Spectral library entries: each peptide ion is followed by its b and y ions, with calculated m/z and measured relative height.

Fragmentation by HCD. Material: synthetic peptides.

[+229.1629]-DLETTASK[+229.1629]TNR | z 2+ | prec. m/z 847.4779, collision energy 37
175.119 : 43 = y1
289.162 : 11 = y2
345.197 : 100 = b1
458.281 : 36 = b2
554.320 : 12 = y8²⁺
587.324 : 58 = b3
675.383 : 77 = y10²⁺
688.371 : 24 = b4
760.422 : 27 = b10²⁺
789.419 : 15 = b5
834.500 : 20 = y5
860.456 : 8 = b6
905.537 : 26 = y6
947.488 : 15 = b7
1006.584 : 46 = y7
1107.632 : 62 = y8
1236.675 : 44 = y9
1349.759 : 90 = y10
1519.837 : 66 = b10

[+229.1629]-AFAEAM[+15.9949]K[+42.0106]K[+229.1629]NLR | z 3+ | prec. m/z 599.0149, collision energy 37
175.119 : 79 = y1
288.203 : 15 = y2
301.207 : 54 = b1
380.256 : 13 = y4²⁺
402.246 : 11 = y3
448.276 : 41 = b2
465.308 : 27 = y5²⁺
519.313 : 49 = b3
574.345 : 19 = y7²⁺
638.866 : 8 = y8²⁺
648.355 : 100 = b4
674.384 : 9 = y9²⁺
697.399 : 8 = b8²⁺
719.393 : 52 = b5
747.919 : 5 = y10²⁺
754.421 : 11 = b9²⁺
759.504 : 5 = y4
810.963 : 10 = b10²⁺
929.609 : 8 = y5

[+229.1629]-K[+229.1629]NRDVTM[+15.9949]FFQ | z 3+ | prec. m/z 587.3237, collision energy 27
147.076 : 81 = y1
294.145 : 43 = y2
294.218 : 3 = b1²⁺
441.213 : 2 = y3
486.803 : 32 = b4²⁺
536.337 : 8 = b5²⁺
586.861 : 60 = b6²⁺
660.379 : 42 = b7²⁺
733.913 : 100 = b8²⁺
788.365 : 2 = y6
807.447 : 81 = b9²⁺

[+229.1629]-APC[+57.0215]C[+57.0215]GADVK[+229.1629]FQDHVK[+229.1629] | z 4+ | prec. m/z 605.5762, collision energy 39
301.207 : 62 = b1
306.705 : 29 = y3²⁺
364.219 : 6 = y4²⁺
376.276 : 100 = y1
398.260 : 4 = b2
428.248 : 1 = y5²⁺
453.943 : 2 = y7³⁺
475.344 : 63 = y2
486.966 : 9 = y8³⁺
501.782 : 4 = y6²⁺
525.308 : 3 = y9³⁺
548.987 : 1 = y10³⁺
558.291 : 22 = b3
567.994 : 1 = y11³⁺
612.403 : 26 = y3
621.338 : 1 = y12³⁺
648.987 : 4 = b13³⁺
674.682 : 2 = y13³⁺
680.411 : 9 = y7²⁺
707.032 : 8 = y14³⁺
709.370 : 16 = b9²⁺
718.321 : 5 = b4
727.430 : 10 = y4
729.945 : 8 = y8²⁺
775.343 : 10 = b5
782.904 : 5 = b10²⁺
787.459 : 7 = y9²⁺
846.380 : 3 = b6
846.934 : 5 = b11²⁺
851.488 : 8 = y11²⁺
855.489 : 3 = y5
904.447 : 17 = b12²⁺
931.503 : 4 = y12²⁺
961.407 : 14 = b7
972.977 : 2 = b13²⁺
1002.557 : 3 = y6
1011.519 : 2 = y13²⁺
1060.475 : 1 = b8

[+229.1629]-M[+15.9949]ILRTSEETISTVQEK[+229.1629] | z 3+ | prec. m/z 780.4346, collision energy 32
317.192 : 10 = y3²⁺
366.726 : 4 = y4²⁺
376.276 : 100 = y1
505.318 : 63 = y2
538.802 : 7 = b7²⁺
603.323 : 14 = b8²⁺
633.377 : 87 = y3
653.847 : 28 = b9²⁺
696.875 : 6 = y10²⁺
710.389 : 25 = b10²⁺
732.445 : 40 = y4
753.905 : 31 = b11²⁺
790.914 : 6 = y12²⁺
804.429 : 16 = b12²⁺
833.493 : 28 = y5
853.963 : 12 = b13²⁺
917.993 : 14 = b14²⁺
920.525 : 58 = y6
925.507 : 7 = y14²⁺
982.049 : 21 = y15²⁺
982.514 : 20 = b15²⁺
1134.657 : 11 = y8
1263.699 : 8 = y9

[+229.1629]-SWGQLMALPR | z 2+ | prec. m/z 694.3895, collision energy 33
175.119 : 53 = y1
272.172 : 64 = y2
317.202 : 100 = b1
385.256 : 19 = y3
456.293 : 13 = y4
503.282 : 41 = b2
560.303 : 27 = b3
587.333 : 28 = y5
688.362 : 57 = b4
700.417 : 23 = y6
801.446 : 71 = b5
828.476 : 13 = y7
885.497 : 61 = y8
932.486 : 43 = b6
1003.523 : 97 = b7
1071.577 : 44 = y9
1116.607 : 63 = b8

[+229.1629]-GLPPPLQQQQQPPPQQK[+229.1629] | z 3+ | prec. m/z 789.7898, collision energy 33
287.192 : 3 = b1
365.226 : 15 = y4²⁺
376.276 : 11 = y1
400.276 : 52 = b2
413.753 : 38 = y5²⁺
462.279 : 89 = y6²⁺
497.328 : 12 = b3
504.334 : 6 = y2
594.381 : 3 = b4
632.393 : 7 = y3
729.446 : 31 = y4
804.518 : 27 = b6
826.498 : 36 = y5
923.551 : 100 = y6
932.577 : 25 = b7
1060.635 : 14 = b8